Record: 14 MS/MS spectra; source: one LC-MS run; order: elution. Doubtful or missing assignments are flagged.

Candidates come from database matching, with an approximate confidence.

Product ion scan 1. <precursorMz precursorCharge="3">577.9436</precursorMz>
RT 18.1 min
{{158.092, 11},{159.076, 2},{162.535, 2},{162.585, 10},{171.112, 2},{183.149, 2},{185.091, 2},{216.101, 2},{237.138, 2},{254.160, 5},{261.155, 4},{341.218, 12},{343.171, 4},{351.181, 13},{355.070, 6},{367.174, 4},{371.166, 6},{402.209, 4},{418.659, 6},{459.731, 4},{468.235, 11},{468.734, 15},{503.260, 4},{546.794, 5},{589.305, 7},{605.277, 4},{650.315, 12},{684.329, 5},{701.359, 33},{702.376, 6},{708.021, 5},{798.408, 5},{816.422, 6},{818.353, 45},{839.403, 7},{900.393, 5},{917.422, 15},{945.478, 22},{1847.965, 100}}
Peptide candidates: {"SDKIDSGDVNPTNQKN": "very likely"}
PTMs: none
Neutral mass: 1730.809 Da
Stretches of unproven order: S1-D8, P11-T12, N13-Q14, K15-N16
Peak assignments: y2 (261.155) | y4 (503.260) | y6 (701.359) | y6^2 (351.181) | b8 (818.353) | b9 (917.422) | y6-NH3 (684.329) | b9-NH3 (900.393)

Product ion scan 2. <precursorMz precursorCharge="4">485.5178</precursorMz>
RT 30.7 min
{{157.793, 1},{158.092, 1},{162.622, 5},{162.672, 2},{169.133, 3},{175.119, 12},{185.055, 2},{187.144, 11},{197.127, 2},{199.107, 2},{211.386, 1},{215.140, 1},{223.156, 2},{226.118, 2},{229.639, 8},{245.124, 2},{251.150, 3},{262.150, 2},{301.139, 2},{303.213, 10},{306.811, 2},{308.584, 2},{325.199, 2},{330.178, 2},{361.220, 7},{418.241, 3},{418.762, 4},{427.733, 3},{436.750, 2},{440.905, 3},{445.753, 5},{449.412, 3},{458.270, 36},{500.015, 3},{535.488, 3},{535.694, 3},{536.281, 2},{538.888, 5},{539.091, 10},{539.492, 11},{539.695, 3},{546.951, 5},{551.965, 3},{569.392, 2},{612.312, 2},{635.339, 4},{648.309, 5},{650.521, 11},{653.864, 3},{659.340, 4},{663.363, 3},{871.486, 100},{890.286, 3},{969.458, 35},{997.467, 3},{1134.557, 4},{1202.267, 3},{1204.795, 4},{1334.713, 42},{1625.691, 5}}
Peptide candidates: {"NNEKKPDRLPAAFPVSR": "very likely"}
PTMs: none
Neutral mass: 1938.042 Da
Stretches of unproven order: N1-K5, P6-A12
Peak assignments: y1 (175.119) | y2 (262.150) | y3 (361.220) | y4 (458.270) | y4^2 (229.639) | y12^2 (663.363) | b12 (1334.713) | y1-NH3 (158.092) | y2-NH3 (245.124) | y6-NH3^2 (330.178)

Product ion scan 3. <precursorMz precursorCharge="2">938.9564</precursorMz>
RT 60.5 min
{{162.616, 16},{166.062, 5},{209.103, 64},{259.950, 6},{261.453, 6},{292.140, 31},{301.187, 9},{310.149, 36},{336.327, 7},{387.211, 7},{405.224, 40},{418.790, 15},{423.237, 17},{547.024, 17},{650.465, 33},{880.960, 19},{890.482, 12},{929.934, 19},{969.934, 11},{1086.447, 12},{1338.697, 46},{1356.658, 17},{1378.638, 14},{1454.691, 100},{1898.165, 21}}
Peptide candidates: {"AHTLPATVSLTTES[Phospho]SPGK": "long shot", "AHTLPATVSLTTESS[Phospho]PGK": "long shot", "AHTLPATVS[Phospho]LTTESSPGK": "long shot", "AHTLPAT[Phospho]VSLTTESSPGK": "long shot"}
Neutral mass: 1875.898 Da
Peak assignments, assuming the first: y3 (301.187) | y14 (1454.691) | b2 (209.103) | b3 (310.149) | b4 (423.237) | b3-H2O (292.140) | b4-H2O (405.224) | prec-H2O^2 (929.934)

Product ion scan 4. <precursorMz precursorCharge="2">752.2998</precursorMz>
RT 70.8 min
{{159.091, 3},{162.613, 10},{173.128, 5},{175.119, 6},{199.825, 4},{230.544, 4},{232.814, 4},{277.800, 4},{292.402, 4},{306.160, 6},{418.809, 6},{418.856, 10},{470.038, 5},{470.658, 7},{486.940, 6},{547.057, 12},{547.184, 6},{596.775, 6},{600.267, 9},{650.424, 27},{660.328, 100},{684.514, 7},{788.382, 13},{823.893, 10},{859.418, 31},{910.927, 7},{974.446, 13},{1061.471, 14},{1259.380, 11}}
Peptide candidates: {"ST[Phospho]SSSDAQPAWMR": "long shot", "S[Phospho]TSSSDAQPAWMR": "long shot", "STS[Phospho]SSDAQPAWMR": "long shot", "STSS[Phospho]SDAQPAWMR": "long shot"}
Neutral mass: 1502.585 Da
Peak assignments, assuming the first: y1 (175.119) | y2 (306.160) | y5 (660.328) | y6 (788.382) | y7 (859.418) | y8 (974.446) | y9 (1061.471) | imm(W) (159.091)

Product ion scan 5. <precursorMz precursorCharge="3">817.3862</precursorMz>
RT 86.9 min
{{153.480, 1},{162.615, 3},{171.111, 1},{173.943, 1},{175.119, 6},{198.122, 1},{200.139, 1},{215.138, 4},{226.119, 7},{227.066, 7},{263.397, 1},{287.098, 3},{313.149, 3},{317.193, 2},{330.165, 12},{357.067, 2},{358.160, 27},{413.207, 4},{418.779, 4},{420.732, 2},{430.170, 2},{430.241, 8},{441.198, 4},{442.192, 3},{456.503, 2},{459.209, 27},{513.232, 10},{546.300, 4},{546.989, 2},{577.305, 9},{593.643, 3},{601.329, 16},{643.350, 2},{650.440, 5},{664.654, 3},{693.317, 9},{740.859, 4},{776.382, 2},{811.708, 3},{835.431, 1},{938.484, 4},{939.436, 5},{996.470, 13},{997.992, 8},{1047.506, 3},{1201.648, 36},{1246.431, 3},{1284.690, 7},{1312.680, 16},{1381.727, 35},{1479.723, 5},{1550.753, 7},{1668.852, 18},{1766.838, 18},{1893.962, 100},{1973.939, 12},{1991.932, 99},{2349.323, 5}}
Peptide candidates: {"[Acetyl]-SDLTPQSEAPT[Phospho]PTTDKITQAAR": "very likely"}
PTMs: acetylation on the N-terminus and phosphorylation on T11
Neutral mass: 2449.137 Da
Stretches of unproven order: S1-L3, P5-Q6, S7-E8, P10-T11, P12-I17, T18-Q19
Peak assignments: y1 (175.119) | y3 (317.193) | y5 (546.300) | y11 (1201.648) | y11^2 (601.329) | y13 (1479.723) | y14 (1550.753) | y16 (1766.838) | y18 (1991.932) | y18^2 (996.470) | b3 (358.160) | b4 (459.209) | y12-H3PO4 (1284.690) | y13-H3PO4 (1381.727) | y16-H3PO4 (1668.852) | y17-NH3^2 (939.436) | y18-H3PO4 (1893.962) | y18-H2O (1973.939) | b2-H2O (227.066) | b4-H2O (441.198) | a3 (330.165) | prec-NH3^3 (811.708) | internal-PQ-CO (198.122) | internal-LT (215.138) | internal-PQ (226.119) | internal-PQS (313.149) | internal-PQSE (442.192) | internal-PQSEA (513.232)

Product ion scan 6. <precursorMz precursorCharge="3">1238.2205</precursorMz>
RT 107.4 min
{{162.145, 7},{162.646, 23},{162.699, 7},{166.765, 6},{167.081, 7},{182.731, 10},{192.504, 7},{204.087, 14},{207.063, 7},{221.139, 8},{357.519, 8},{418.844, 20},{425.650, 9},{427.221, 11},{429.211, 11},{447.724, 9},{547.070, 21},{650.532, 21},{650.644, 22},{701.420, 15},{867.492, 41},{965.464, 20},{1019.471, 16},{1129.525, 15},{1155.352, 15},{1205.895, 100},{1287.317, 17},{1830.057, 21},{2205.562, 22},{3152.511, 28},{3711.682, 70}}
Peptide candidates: {"PSIEFDDSKPSWADQVEEEGDEGSLPS[Phospho]PKETVK": "toss-up"}
Neutral mass: 3711.640 Da
Peak assignments: y6 (701.420) | y8 (965.464) | b4 (427.221) | b9 (1019.471) | y8-H3PO4 (867.492) | b2-H2O (167.081)

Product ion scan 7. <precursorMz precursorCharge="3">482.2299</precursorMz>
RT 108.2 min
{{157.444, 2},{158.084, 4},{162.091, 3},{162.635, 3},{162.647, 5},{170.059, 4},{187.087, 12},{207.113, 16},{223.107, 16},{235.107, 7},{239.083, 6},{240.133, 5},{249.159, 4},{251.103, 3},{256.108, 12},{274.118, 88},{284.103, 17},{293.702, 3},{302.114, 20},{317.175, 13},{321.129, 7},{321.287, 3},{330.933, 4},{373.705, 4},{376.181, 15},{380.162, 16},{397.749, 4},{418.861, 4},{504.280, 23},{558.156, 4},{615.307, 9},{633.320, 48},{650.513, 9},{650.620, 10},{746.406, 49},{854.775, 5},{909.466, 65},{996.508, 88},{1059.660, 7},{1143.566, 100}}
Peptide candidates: {"DWFSYLEKNDK": "near certain"}
PTMs: none
Neutral mass: 1443.668 Da
Stretches of unproven order: D1-W2, N9-K11
Peak assignments: y3 (376.181) | y4 (504.280) | y5 (633.320) | y6 (746.406) | y6^2 (373.705) | y7 (909.466) | y8 (996.508) | y9 (1143.566) | b2 (302.114) | y5-H2O (615.307) | b2-H2O (284.103) | a2 (274.118) | internal-FS-CO (207.113) | internal-SY-CO (223.107) | internal-FS (235.107) | internal-SY (251.103)

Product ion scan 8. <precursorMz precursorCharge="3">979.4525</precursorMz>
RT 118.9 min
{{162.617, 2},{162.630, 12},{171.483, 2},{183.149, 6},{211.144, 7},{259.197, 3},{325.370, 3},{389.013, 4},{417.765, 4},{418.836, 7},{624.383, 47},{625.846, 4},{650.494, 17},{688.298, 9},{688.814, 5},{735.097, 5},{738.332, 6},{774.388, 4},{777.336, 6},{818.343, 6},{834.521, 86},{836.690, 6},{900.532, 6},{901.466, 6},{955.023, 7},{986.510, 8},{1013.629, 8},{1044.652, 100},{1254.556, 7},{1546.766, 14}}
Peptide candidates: {"GGVSSDQGAKDGYES[Phospho]DGAMPLPLPGPVVR": "long shot", "GGVS[Phospho]SDQGAKDGYESDGAMPLPLPGPVVR": "long shot", "GGVSS[Phospho]DQGAKDGYESDGAMPLPLPGPVVR": "long shot", "GGVSSDQGAKDGY[Phospho]ESDGAMPLPLPGPVVR": "long shot"}
Neutral mass: 2935.336 Da
Peak assignments, assuming the first: y6 (624.383) | y8 (834.521) | y8^2 (417.765) | y10 (1044.652) | b8 (688.298) | internal-PL-CO (183.149) | internal-PL (211.144)

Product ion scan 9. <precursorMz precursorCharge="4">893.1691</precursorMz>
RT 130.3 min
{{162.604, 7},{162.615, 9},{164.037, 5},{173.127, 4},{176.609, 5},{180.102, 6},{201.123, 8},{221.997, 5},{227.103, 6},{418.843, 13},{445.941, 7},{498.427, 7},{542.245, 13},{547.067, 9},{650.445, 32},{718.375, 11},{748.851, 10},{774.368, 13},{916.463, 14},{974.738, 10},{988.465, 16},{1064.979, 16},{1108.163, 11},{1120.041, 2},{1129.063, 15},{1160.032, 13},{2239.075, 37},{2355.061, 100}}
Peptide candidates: {"IM[Oxidation]VSPTEVDLNPETVFLDASSS[Phospho]PQPTPATHHR": "long shot", "IM[Oxidation]VSPTEVDLNPETVFLDASS[Phospho]SPQPTPATHHR": "long shot", "IM[Oxidation]VSPTEVDLNPETVFLDAS[Phospho]SSPQPTPATHHR": "long shot"}
Neutral mass: 3568.647 Da
Peak assignments, assuming the first: y6 (718.375) | y8 (916.463) | y19^2 (1064.979) | y21 (2355.061) | b7 (774.368) | b9 (988.465) | y21-H3PO4^2 (1129.063) | internal-TV-CO (173.127) | internal-TV (201.123) | internal-PE (227.103) | internal-PTEVD (542.245)

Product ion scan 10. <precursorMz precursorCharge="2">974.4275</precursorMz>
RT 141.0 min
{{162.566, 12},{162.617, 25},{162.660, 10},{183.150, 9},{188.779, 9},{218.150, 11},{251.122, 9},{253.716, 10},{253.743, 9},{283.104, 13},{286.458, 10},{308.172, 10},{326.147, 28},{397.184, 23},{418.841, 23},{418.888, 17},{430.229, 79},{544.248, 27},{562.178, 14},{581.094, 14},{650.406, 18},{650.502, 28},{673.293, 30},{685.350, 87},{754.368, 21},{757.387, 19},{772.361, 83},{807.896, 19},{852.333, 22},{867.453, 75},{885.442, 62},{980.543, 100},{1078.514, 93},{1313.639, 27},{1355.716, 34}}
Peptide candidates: {"AS[Phospho]GQAFEVILS[Phospho]PSAPDAK": "near certain"}
PTMs: phosphorylation on S2 and phosphorylation on S11
Neutral mass: 1946.840 Da
Stretches of unproven order: A1-V8, I9-S11, P12-A14, P15-D16, A17-K18
Peak assignments: y2 (218.150) | y4 (430.229) | y7 (685.350) | y10 (1078.514) | y8-H3PO4 (754.368) | y9-H3PO4 (867.453) | y10-H3PO4 (980.543) | y13-H3PO4 (1355.716) | b4-H3PO4 (326.147) | b5-H3PO4 (397.184) | b6-H3PO4 (544.248) | b7-H3PO4 (673.293) | b8-H3PO4 (772.361) | b9-H3PO4 (885.442)

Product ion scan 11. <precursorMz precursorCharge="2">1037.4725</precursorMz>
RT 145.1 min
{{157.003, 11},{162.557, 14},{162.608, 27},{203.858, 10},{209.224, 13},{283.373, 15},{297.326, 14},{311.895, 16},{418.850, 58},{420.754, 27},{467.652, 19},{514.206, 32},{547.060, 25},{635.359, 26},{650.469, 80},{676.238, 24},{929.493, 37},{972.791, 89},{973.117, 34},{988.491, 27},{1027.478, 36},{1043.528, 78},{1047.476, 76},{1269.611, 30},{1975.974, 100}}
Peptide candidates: {"SSAMHLC[Carbamidomethyl]FLPQS[Phospho]PLMFK": "toss-up"}
Neutral mass: 2072.930 Da
Peak assignments: y5 (635.359) | y8 (1027.478) | b5 (514.206) | b9 (1047.476) | y8-H3PO4 (929.493) | y10-H2O (1269.611) | prec-H3PO4^2 (988.491)

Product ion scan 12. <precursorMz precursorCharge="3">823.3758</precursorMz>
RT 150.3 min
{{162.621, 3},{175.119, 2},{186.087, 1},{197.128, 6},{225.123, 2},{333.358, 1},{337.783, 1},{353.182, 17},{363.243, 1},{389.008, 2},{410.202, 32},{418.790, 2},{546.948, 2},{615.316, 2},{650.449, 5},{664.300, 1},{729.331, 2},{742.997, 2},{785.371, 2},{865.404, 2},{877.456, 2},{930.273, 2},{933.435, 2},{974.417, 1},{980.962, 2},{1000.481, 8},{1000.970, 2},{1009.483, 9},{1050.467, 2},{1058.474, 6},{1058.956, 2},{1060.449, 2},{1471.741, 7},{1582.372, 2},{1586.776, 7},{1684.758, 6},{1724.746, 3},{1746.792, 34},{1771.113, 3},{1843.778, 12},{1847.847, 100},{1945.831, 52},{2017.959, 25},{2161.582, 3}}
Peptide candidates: {"[Gln->pyro-Glu]-QIQGLTC[Carbamidomethyl]DLESLRGS[Phospho]NESLER": "toss-up", "[Gln->pyro-Glu]-QIQGLTC[Carbamidomethyl]DLES[Phospho]LRGSNESLER": "long shot", "[Gln->pyro-Glu]-QIQGLTC[Carbamidomethyl]DLESLRGSNES[Phospho]LER": "long shot"}
Neutral mass: 2467.106 Da
Peak assignments, assuming the first: y1 (175.119) | y11^2 (664.300) | y13^2 (785.371) | y14 (1684.758) | y16 (1945.831) | y18^2 (1058.474) | b2 (225.123) | b3 (353.182) | b4 (410.202) | y5-H2O (615.316) | y13-H3PO4 (1471.741) | y14-H3PO4 (1586.776) | y15-H3PO4 (1746.792) | y16-H3PO4 (1847.847) | y17-H3PO4^2 (980.962) | y18-H3PO4 (2017.959) | y18-H3PO4^2 (1009.483) | b17-NH3^2 (974.417) | a2 (197.128) | internal-QG (186.087)

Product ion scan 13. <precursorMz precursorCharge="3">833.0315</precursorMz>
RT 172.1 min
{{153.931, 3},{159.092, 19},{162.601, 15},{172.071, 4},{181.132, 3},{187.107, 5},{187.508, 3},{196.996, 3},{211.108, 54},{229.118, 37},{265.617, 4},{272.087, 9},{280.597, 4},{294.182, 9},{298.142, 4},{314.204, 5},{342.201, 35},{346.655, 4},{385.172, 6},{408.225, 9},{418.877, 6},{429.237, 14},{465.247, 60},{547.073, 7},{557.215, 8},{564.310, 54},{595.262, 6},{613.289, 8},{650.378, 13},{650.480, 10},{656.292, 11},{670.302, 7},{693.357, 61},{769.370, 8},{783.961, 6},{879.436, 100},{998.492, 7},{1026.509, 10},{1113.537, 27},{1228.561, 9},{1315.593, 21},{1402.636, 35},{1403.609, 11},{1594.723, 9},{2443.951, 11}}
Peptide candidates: {"[Acetyl]-SVLSDS[Phospho]LGDVSSDSFWEVGNFK": "near certain"}
PTMs: acetylation on the N-terminus and phosphorylation on S6
Neutral mass: 2496.073 Da
Stretches of unproven order: S1-V2, D5-V10, F21-K22
Peak assignments: y2 (294.182) | y3 (408.225) | y4 (465.247) | y5 (564.310) | y6 (693.357) | y7 (879.436) | y8 (1026.509) | y9 (1113.537) | y10 (1228.561) | y11 (1315.593) | y12 (1402.636) | b2 (229.118) | b3 (342.201) | b4 (429.237) | b2-H2O (211.108) | b6-H3PO4 (613.289) | a3 (314.204) | internal-GN (172.071) | internal-VS (187.107) | imm(W) (159.092)

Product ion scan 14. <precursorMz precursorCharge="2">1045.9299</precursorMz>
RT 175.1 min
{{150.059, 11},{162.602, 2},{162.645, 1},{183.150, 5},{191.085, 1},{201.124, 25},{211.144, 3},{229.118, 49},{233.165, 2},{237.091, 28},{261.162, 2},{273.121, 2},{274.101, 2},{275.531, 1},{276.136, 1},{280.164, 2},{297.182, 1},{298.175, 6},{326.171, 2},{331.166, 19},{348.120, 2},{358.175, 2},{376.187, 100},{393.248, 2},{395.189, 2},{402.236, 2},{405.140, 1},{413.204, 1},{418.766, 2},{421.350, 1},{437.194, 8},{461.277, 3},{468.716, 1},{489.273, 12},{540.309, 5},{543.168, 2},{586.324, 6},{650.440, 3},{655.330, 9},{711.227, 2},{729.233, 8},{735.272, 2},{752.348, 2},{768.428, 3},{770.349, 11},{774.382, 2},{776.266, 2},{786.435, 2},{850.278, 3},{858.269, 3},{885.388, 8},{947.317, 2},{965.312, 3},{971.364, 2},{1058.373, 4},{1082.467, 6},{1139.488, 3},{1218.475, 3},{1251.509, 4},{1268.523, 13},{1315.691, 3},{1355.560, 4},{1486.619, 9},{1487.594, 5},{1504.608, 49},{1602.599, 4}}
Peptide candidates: {"DLFLPLSLEDDDS[Phospho]QGESM": "very likely"}
PTMs: phosphorylation on S13
Neutral mass: 2089.845 Da
Stretches of unproven order: D1-L2, L6-S7, L8-E16
Peak assignments: y1 (150.059) | y2 (237.091) | y14 (1602.599) | b2 (229.118) | b3 (376.187) | b4 (489.273) | b5 (586.324) | b7 (786.435) | y3-H2O (348.120) | y4-H2O (405.140) | y9-H3PO4 (965.312) | y14-H3PO4 (1504.608) | b3-H2O (358.175) | b7-H2O (768.428) | a2 (201.124) | a4 (461.277) | internal-LP-CO (183.150) | internal-LP (211.144) | internal-LF-CO (233.165) | internal-LF (261.162) | internal-PLS-H2O (280.164) | internal-PLS (298.175) | internal-PLSLED (655.330)

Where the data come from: Sample organism: Carassius carassius. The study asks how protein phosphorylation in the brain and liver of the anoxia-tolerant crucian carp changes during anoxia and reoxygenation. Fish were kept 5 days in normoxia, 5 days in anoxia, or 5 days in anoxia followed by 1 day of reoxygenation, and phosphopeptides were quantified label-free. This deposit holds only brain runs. Conditions of this sample: material: brain; extract: phosphopeptides (TiO2 enrichment). Digestion protease: trypsin. Instrument: Q Exactive.